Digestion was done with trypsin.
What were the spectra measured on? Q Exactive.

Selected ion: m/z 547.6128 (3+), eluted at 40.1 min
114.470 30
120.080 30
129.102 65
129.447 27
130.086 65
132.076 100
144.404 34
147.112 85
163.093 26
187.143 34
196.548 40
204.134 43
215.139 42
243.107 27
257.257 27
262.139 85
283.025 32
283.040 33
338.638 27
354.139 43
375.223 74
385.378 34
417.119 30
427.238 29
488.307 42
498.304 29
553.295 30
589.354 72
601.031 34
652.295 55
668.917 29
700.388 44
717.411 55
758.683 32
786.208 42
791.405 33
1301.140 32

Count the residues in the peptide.
A total of 14 residues.

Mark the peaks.
147.112 (y1); 262.139 (y2); 375.223 (y3); 488.307 (y4); 589.354 (y5); 717.411 (y6); 243.107 (b2); 129.102 (y1-H2O); 130.086 (y1-NH3); 700.388 (y6-NH3); 354.139 (int. SEH)

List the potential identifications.
1. NQSEHTQVQTLLDK, probability 0.99

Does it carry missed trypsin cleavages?
No, none.